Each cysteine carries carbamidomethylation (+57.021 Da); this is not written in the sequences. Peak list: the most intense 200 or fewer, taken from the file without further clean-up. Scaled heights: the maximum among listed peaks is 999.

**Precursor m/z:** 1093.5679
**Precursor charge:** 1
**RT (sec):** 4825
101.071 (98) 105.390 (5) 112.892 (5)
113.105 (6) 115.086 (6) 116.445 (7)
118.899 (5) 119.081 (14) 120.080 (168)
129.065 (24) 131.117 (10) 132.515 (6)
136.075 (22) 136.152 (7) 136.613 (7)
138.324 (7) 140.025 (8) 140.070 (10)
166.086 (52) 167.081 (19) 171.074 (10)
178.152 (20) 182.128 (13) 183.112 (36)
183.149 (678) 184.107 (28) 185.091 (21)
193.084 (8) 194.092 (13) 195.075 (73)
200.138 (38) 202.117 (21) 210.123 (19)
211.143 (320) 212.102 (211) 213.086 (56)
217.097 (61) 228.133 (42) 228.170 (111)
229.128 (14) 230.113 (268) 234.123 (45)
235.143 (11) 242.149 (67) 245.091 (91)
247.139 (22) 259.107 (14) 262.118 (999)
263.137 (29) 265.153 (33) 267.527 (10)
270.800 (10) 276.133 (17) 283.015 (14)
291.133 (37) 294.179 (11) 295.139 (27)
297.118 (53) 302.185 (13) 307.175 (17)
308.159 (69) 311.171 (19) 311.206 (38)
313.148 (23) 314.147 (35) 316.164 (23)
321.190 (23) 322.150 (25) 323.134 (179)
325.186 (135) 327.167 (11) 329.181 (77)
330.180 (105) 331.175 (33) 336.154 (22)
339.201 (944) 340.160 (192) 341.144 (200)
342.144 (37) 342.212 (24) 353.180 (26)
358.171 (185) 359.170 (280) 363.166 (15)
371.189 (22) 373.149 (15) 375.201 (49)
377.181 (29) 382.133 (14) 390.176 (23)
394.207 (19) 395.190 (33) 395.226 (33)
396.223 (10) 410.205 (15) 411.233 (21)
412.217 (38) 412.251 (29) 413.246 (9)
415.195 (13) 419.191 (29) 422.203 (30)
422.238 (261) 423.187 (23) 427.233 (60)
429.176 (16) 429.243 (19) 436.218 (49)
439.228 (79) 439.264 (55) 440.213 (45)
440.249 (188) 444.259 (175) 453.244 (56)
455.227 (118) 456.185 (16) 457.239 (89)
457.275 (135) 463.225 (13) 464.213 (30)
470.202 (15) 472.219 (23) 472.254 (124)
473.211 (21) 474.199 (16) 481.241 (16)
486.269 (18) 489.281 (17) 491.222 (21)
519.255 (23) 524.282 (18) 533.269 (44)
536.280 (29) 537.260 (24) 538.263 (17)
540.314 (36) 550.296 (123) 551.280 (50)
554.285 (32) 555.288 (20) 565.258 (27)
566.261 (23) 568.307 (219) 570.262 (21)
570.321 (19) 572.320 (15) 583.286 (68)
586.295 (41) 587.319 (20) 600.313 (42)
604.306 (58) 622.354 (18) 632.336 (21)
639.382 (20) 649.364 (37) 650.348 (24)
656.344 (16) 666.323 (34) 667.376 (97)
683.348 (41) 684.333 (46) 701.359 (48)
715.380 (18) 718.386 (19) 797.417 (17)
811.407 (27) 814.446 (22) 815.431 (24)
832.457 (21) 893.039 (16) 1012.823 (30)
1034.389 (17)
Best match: FNPIQTQVF
Conf.: near certain
Theoretical neutral mass: 1092.5604 Da | Explained intensity: 46% | Bonds covered: 7 of 8 | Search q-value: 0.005 | Protein match: U5 small nuclear ribonucleoprotein 200 kDa helicase (SNRNP200, O75643)
Marked peaks:
imm. Q 101.071
imm. F 120.080
y1 166.086
a2 234.123
b2 262.118
y2 265.153
internal TQV-H2O 311.171
internal NPI 325.186
internal TQV 329.181
a3 331.175
internal PIQ 339.201
internal QTQ-H2O 340.160
internal QTQ 358.171
b3 359.170
y3-H2O 375.201
internal PIQT 440.249
a4 444.259
internal NPIQ 453.244
b4-NH3 455.227
internal QTQV 457.239
b4 472.254
internal PIQTQ 568.307
a5 572.320
b5-NH3 583.286
b5 600.313
y5-H2O 604.306
internal PIQTQV 667.376
b6-H2O 683.348
b6-NH3 684.333
b6 701.359
b7-H2O 811.407
y7-H2O 814.446
y7-NH3 815.431
y7 832.457

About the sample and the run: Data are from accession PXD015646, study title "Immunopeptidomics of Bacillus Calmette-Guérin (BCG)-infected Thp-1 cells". No digest: the peptides were measured without adding a protease. Note that the instrument was Orbitrap Fusion Lumos.